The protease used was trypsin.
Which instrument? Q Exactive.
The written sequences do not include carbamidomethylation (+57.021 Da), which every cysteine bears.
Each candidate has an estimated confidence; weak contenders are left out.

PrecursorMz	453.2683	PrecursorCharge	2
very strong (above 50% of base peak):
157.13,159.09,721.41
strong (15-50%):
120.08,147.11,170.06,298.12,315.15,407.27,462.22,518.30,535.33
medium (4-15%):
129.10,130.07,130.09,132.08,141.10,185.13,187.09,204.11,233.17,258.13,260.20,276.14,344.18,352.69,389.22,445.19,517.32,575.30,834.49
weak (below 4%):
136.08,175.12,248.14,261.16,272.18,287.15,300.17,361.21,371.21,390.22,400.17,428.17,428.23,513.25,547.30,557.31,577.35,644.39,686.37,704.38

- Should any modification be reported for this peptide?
  No modification to report.

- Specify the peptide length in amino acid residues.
  The peptide has 7 residues.

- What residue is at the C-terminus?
  Residue: lysine (K).

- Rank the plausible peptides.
  1) ALWQFIK, 0.99

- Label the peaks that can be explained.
  immonium F = 120.08, y1-18 = 129.10, y1-17 = 130.09, y1 = 147.11, a2 = 157.13, immonium W = 159.09, b2 = 185.13, internal FI-28 = 233.17, internal QF-28 = 248.14, y2 = 260.20, internal FI = 261.16, internal LW-28 = 272.18, internal QF = 276.14, internal WQ-28 = 287.15, internal LW = 300.17, internal WQ = 315.15, y5-17^2+ = 352.69, y5^2+ = 361.21, b3 = 371.21, internal QFI = 389.22, y3 = 407.27, internal LWQ = 428.23, internal WQF = 462.22, y4-18 = 517.32, y4-17 = 518.30, y4 = 535.33, internal LWQF = 575.30, y5-17 = 704.38, y5 = 721.41, y6 = 834.49

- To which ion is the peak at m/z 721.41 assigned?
  The annotation at m/z 721.41 is y5, which stands for the last 5 residues (WQFIK), charge 1+.

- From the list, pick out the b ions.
  b2 and b3.